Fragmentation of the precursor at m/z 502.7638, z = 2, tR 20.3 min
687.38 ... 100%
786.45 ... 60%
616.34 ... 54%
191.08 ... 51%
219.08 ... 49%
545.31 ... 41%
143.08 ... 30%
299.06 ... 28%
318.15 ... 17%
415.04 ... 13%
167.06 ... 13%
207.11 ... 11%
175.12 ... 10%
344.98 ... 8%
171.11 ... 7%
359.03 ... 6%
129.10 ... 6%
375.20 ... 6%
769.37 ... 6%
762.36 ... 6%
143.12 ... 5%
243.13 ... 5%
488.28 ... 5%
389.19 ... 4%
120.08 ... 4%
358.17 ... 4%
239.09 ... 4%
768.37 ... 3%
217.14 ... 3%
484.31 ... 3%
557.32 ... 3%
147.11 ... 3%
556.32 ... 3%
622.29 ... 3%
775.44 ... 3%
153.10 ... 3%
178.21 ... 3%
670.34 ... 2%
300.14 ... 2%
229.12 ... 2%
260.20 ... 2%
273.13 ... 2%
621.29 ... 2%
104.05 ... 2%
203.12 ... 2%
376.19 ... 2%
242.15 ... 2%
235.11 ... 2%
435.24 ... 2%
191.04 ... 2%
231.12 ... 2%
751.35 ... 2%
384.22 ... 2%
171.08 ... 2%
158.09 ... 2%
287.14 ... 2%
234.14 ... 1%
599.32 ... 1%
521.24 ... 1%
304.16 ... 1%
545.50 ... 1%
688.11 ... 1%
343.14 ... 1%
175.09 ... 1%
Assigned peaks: 175.12 y(1); 304.16 y(2); 375.20 y(3); 488.28 y(4); 545.31 y(5); 616.34 y(6); 687.38 y(7); 786.45 y(8); 219.08 b(2); 318.15 b(3); 389.19 b(4); 158.09 y(1)-NH3; 287.14 y(2)-NH3; 358.17 y(3)-NH3; 599.32 y(6)-NH3; 300.14 b(3)-H2O; 191.08 a(2); 143.08 int(AA); 143.12 int(VA-CO); 171.11 int(VA); 203.12 int(MV-CO); 231.12 int(MV); 104.05 immonium M
Best hit: SMVAAGLAER
Reliability: 0.99
Modifications: none
Theoretical neutral mass: 1003.5121 Da
Precursor error: +1.0 ppm
Backbone bonds with an ion: 8 of 9
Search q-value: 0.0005
Neutral mass: 1003.513 Da

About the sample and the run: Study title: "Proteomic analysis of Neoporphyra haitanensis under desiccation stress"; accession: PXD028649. The analysed material came from Pyropia haitanensis. Cleavage enzyme: trypsin. Setup: Orbitrap Fusion Lumos, HCD.